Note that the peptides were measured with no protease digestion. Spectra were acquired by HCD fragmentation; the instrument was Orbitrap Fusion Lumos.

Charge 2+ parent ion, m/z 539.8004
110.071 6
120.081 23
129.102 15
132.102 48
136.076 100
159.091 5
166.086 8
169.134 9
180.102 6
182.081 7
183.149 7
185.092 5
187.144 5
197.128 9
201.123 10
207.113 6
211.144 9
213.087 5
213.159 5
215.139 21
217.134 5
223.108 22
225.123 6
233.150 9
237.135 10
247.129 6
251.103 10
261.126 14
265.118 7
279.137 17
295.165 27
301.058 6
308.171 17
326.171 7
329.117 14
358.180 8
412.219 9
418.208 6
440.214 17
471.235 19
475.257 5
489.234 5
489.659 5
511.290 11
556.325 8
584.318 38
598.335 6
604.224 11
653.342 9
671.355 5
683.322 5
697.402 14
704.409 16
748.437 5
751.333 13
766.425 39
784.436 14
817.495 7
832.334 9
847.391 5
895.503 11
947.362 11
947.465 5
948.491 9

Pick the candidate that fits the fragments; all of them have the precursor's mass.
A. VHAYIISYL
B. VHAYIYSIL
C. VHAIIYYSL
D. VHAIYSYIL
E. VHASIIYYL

Chosen: A (VHAYIISYL).

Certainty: firm
Explained peaks:
m/z 110.071: H immonium
m/z 132.102: y1
m/z 136.076: Y immonium
m/z 201.123: int IS
m/z 223.108: int SY-CO
m/z 237.135: b2
m/z 251.103: int SY
m/z 295.165: y2
m/z 308.171: b3
m/z 471.235: b4
m/z 556.325: a5
m/z 584.318: b5
m/z 697.402: b6
m/z 766.425: b7-H2O
m/z 784.436: b7